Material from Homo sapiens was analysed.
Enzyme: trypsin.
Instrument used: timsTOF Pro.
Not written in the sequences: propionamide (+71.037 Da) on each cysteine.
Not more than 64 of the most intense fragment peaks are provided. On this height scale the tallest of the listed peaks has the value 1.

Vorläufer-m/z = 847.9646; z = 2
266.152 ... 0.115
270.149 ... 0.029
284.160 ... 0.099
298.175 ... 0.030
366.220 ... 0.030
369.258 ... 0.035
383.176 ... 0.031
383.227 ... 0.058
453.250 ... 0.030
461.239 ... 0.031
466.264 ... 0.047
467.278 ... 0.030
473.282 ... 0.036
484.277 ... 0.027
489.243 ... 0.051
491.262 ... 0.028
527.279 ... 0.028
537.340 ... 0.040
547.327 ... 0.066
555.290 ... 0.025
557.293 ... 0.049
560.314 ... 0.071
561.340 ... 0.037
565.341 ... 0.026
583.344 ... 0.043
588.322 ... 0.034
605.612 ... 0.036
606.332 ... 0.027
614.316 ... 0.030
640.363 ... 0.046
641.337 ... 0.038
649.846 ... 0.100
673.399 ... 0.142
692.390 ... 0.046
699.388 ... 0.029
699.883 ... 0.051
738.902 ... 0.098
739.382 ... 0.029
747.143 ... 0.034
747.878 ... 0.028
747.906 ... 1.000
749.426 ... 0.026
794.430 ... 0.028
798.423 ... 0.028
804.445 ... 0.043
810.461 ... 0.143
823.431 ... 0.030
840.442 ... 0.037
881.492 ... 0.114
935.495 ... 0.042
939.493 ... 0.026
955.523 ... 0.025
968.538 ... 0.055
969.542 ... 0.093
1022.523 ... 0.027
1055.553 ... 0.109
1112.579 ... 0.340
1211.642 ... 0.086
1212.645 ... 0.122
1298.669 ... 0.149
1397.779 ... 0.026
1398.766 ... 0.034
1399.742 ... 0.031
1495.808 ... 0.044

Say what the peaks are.
y4	473.28
y5 +S	560.31
y6 +L	673.40
y7 +H	810.46
y8 +A	881.49
y9 +S	968.54
y10 +S	1055.55
y11 +G	1112.58
y12 +V	1211.64
y12^2	606.33
y13 +S	1298.67
y13^2	649.85
y14^2 +V	699.39
y15^2 +P	747.91
y16^2 +L	804.45
b3 +SLP	298.18
b5 +VS	484.28
b6 +V	583.34
b7 +G	640.36
b11	1022.52
y13-NH3^2	641.34
y15-H2O^2	738.90
y15-NH3^2	739.38
b5-H2O	466.26
b6-H2O	565.34
internal-PVS	284.16
internal-PVSV	383.23
internal-PVSVGS	527.28
y12+i	1212.65

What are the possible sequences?
- SLPVSVGSSAHLSQGLR (secure)